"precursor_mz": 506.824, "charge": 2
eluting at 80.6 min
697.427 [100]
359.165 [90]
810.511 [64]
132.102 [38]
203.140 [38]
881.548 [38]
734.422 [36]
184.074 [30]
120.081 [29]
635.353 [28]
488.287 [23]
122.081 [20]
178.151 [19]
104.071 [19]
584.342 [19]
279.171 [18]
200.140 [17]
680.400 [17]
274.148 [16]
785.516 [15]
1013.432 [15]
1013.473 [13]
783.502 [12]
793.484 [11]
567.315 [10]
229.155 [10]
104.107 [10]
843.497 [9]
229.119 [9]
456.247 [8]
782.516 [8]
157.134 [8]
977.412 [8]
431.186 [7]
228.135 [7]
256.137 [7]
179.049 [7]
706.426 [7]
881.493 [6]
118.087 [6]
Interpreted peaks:
132.102  y1
203.140  y2
584.342  b5
697.427  b6
810.511  b7
881.548  b8
567.315  b5-NH3
680.400  b6-NH3
793.484  b7-NH3
782.516  a7
456.247  LLDN internal
Best match: KLLDNLLAL
How sure: 98%
Modified residues: none
Monoisotopic mass: 1011.6328 Da
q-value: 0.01
Protein: Exportin-5 (XPO5, Q9HAV4)
Observed mass: 1011.633 Da

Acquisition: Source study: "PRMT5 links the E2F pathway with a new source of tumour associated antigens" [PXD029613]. The sample was sourced from Homo sapiens. Was there a digestion step? No, the peptides were measured without protease treatment. The mass spectrometer was Orbitrap Fusion Lumos.